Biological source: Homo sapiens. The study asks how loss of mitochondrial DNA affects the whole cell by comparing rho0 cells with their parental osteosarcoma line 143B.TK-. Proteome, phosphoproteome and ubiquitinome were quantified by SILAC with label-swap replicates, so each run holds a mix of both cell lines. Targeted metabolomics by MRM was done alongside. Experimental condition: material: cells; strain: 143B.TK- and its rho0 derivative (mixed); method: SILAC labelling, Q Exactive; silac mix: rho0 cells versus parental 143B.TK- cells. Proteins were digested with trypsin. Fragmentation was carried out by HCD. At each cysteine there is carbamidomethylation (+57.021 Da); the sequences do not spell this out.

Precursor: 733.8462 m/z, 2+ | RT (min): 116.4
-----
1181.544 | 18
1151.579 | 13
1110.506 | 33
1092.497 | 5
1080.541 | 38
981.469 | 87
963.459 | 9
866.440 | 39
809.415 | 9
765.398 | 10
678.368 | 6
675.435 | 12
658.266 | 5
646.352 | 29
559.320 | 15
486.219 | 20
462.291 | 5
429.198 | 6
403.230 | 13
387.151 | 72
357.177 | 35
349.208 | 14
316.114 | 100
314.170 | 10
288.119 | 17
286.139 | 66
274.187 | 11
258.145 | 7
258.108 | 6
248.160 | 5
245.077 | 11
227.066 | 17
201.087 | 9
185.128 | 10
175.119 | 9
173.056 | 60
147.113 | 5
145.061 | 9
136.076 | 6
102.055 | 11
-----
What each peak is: 175.119 [y(1) +R], 274.187 [y(2) +V], 403.230 [y(3) +E], 559.320 [y(5) +GV], 646.352 [y(6) +S], 809.415 [y(7) +Y], 866.440 [y(8) +G], 981.469 [y(9) +D], 1110.506 [y(10) +E], 1181.544 [y(11) +A], 173.056 [b(1) +[Carbamyl]-E], 286.139 [b(2) +L], 357.177 [b(3) +A], 486.219 [b(4) +E], 658.266 [b(6) +DG], 963.459 [y(9)-H2O], 1092.497 [y(10)-H2O], 145.061 [a(1)], 258.145 [a(2)], 185.128 [int. LA], 201.087 [int. AE], 227.066 [int. ED-H2O], 245.077 [int. ED], 314.170 [int. LAE], 316.114 [int. AED], 429.198 [int. LAED], 102.055 [Imm-E], 136.076 [Imm-Y]
Ranking: {"[Carbamyl]-ELAEDGYSGVEVR": "90%"}
Mods: carbamylation on the N-terminus | Formula: C61H95N17O25 | Theoretical neutral mass: 1465.6685 Da | Precursor error: +6.4 ppm | Measured neutral mass: 1465.678 Da